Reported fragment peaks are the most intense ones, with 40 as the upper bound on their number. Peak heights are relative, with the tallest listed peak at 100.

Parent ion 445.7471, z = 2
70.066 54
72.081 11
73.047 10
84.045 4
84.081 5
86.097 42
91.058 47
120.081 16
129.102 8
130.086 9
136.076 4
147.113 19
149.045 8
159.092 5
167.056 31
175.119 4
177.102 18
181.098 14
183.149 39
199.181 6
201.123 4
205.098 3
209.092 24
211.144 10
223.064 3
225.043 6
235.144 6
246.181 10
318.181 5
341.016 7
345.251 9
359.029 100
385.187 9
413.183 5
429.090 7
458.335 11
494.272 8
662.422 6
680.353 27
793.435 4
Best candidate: PIWYVGR
P(correct): 65%
Could also be: other 35%
Peaks accounted for: 70.066 [immonium P], 72.081 [immonium V], 86.097 [immonium L/I], 136.076 [immonium Y], 159.092 [immonium W], 175.119 [y1], 183.149 [a2], 211.144 [b2], 494.272 [y4], 680.353 [y5], 793.435 [y6]

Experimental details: organism=Mus musculus. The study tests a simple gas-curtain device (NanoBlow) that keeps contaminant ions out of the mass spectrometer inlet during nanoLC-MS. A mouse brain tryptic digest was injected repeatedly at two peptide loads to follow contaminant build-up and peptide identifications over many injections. Enzyme: trypsin. Precursors were fragmented using HCD; instrument: Q Exactive.